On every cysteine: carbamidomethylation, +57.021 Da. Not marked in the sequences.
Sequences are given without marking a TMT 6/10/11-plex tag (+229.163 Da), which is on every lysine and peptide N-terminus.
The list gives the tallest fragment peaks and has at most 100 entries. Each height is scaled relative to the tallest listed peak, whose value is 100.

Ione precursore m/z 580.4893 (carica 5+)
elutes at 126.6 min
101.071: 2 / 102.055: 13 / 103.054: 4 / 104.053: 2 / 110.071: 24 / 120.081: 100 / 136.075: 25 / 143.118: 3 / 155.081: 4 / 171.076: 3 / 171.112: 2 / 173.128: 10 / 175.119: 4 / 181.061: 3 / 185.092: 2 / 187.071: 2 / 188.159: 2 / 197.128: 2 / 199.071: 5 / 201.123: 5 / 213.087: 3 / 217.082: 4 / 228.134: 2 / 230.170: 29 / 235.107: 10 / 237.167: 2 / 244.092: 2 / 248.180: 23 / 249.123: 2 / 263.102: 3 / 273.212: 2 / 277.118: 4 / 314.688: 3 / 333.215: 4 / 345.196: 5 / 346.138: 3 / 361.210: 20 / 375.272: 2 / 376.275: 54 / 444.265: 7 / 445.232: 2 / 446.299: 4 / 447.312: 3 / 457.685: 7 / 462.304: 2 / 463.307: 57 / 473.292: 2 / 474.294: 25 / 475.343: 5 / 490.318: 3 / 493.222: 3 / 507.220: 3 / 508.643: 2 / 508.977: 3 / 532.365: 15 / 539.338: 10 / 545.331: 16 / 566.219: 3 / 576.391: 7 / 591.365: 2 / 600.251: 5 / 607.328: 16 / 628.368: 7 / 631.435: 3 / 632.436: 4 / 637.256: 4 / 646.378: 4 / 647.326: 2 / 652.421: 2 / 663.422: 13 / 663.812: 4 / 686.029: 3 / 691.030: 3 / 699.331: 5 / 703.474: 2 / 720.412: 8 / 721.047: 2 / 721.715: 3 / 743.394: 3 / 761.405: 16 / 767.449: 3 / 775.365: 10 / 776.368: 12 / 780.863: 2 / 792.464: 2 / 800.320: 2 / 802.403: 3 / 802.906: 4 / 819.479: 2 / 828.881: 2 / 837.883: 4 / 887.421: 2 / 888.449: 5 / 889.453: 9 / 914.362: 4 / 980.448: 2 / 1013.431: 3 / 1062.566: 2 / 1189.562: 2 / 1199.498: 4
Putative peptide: MIATDPDDTHAYNVADFESLSK (very high, 99%)
Modifications: only the fixed ones
Monoisotopic mass: 2897.4159 Da
Bond coverage: 17 of 21
Organism: Mus musculus
Observed mass: 2897.410 Da
Fragment matches: 102.055 [E immonium]; 104.053 [M immonium]; 110.071 [H immonium]; 120.081 [F immonium]; 136.075 [Y immonium]; 143.118 [int VA-CO]; 171.112 [int VA]; 173.128 [int SL-CO]; 185.092 [int DP-CO]; 187.071 [int AD]; 199.071 [int TD-H2O]; 201.123 [int SL]; 213.087 [int DP]; 217.082 [int TD]; 230.170 [tag ion]; 235.107 [int AY]; 249.123 [int FE-CO]; 263.102 [int DF]; 277.118 [int FE]; 333.215 [a(1)]; 361.210 [b(1)]; 376.275 [y(1)]; 446.299 [a(2)]; 463.307 [y(2)]; 474.294 [b(2)]; 545.331 [b(3)]; 566.219 [int PDDTH]; 576.391 [y(3)]; 628.368 [b(4)-H2O]; 637.256 [int PDDTHA]; 646.378 [b(4)]; 663.422 [y(4)]; 663.812 [b(10)++]; 699.331 [b(11)++]; 743.394 [b(5)-H2O]; 761.405 [b(5)]; 780.863 [b(12)++]; 792.464 [y(5)]; 828.881 [b(13)-H2O++]; 837.883 [b(13)++]; 887.421 [b(14)++]; 980.448 [b(16)++]; 1189.562 [b(9)]

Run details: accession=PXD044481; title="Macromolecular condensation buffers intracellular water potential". Organism of origin: Mus musculus. Digestion enzyme: trypsin. The spectra come from Q Exactive, and fragmentation was by HCD.